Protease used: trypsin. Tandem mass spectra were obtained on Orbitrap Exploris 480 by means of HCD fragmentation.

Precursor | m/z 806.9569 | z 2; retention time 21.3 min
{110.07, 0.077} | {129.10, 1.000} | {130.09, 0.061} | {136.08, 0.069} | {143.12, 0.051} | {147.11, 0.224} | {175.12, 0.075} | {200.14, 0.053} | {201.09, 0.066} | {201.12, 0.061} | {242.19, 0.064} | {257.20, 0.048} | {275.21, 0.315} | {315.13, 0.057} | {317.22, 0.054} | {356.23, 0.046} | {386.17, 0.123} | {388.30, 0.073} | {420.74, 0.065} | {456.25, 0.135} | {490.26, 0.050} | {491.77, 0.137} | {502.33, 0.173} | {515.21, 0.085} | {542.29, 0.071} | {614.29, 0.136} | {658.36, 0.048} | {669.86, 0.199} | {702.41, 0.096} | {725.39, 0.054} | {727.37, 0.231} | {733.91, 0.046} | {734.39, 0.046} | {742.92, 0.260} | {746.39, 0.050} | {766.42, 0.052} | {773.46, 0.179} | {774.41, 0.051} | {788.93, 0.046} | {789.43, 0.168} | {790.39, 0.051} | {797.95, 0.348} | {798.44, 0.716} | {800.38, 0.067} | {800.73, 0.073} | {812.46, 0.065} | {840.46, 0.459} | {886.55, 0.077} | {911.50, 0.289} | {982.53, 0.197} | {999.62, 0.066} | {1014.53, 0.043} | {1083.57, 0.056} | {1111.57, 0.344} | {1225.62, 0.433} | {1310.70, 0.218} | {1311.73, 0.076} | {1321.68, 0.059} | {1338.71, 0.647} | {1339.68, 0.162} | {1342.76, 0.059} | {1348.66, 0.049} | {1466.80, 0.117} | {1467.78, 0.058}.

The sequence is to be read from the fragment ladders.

For precursor m/z 806.9569 and charge 2+: neutral mass 1611.899 Da.

y-ion series, C-terminus onward, starting at 19.018 (water plus a proton):
y1 147.11: +128.09 = K
y2 275.21: +128.10 = K
y3 388.30: +113.09 = L/I
y4 502.33: +114.03 = N
y6 702.41: +200.08 = possibly A + E, or C + P (order not shown)
y7 773.46: +71.05 = A
y8 886.55: +113.09 = L/I
y9 999.62: +113.07 = L/I
y? 1342.76: +343.14 = an unread stretch
MH+ - last y ion: 270.15 = possibly N + R (order not shown)

For the b series, read from the N-terminus and start from a proton (1.007):
b? 386.17: +385.16 = an unread stretch
b? 515.21: +129.04 = E
b? 614.29: +99.08 = V
b? 727.37: +113.08 = L/I
b? 840.46: +113.09 = L/I
b? 911.50: +71.04 = A
b? 982.53: +71.03 = A
b? 1111.57: +129.04 = E
b? 1225.62: +114.05 = N
b? 1338.71: +113.09 = L/I
b? 1466.80: +128.09 = K
From the last b ion to the whole peptide (MH+, less water): 128.10 = K

Given the precursor mass, the b ion at 386.17 and the y ion at 1342.76 break bonds that are 115.02 apart: D

Putting the steps together: [gap 270.15]DEVLLAAENLKK. This is not a full sequence. L is written for L/I.

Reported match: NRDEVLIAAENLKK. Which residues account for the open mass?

270.15 Da is NR, whose residues add up to 270.144.
The whole peptide comes to 1611.894 Da, against 1611.899 measured.

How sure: very high
Marked peaks:
147.11  y1+
275.21  y2+
388.30  y3+
502.33  y4+
702.41  y6+
773.46  y7+
886.55  y8+
999.62  y9+
1342.76  y12+
386.17  b3+
515.21  b4+
614.29  b5+
727.37  b6+
840.46  b7+
420.74  b7++
911.50  b8+
456.25  b8++
982.53  b9+
491.77  b9++
1111.57  b10+
1225.62  b11+
1338.71  b12+
669.86  b12++
1466.80  b13+
733.91  b13++
129.10  y1-H2O+
130.09  y1-NH3+
257.20  y2-H2O+
1321.68  b12-NH3+
725.39  b13-NH3++
812.46  a7+
797.95  precursor-H2O++
798.44  precursor-NH3++
201.09  internal AE
242.19  internal LK
315.13  internal AEN
356.23  internal NLK